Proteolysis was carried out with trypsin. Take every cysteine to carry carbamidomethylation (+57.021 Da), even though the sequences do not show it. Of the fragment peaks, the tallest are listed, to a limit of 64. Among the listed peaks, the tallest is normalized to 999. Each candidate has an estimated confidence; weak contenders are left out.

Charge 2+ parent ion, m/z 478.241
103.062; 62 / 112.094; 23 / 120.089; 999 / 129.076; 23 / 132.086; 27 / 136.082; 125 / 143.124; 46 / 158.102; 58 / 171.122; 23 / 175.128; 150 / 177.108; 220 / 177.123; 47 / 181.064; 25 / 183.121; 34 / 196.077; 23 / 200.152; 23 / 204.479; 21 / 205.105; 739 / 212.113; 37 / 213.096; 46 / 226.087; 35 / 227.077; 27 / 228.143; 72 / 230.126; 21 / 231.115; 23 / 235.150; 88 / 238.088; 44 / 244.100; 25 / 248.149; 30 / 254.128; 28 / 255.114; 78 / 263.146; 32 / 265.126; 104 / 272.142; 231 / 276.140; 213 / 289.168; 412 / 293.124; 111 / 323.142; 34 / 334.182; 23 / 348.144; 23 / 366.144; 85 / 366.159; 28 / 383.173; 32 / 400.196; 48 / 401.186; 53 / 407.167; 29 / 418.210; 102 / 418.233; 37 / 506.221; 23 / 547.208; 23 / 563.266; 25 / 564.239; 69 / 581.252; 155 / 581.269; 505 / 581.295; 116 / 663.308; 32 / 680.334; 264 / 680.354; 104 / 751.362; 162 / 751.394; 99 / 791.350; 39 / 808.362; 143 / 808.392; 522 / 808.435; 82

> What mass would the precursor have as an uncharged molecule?
From (m/z − 1.00728) × 2 we get 954.467 Da.

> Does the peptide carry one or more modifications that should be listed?
The answer is no.

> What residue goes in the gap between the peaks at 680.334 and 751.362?
The two peaks differ by 71.028; this matches alanine (A), residue mass 71.037.

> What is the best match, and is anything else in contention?
FGAVYENR (99%)

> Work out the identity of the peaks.
808.39 (y7), 581.27 (y4), 680.33 (y5), 751.36 (y6), 418.21 (y3), 564.24 (y4-NH3), 401.19 (y3-NH3), 400.20 (y3-H2O), 663.31 (y5-NH3), 563.27 (y4-H2O), 506.22 (int(VYEN))

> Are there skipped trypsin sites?
Zero missed sites.

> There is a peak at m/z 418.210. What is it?
The signal at m/z 418.210 corresponds to y3, namely the last 3 residues (ENR), charge 1+.

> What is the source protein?
Ligand-gated channel (fecA_1, A0A377RNX1, Helicobacter pylori), residues 330 to 337 (other genes whose proteins hold it: 33).

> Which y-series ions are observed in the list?
y3, y4, y5, y6 and y7.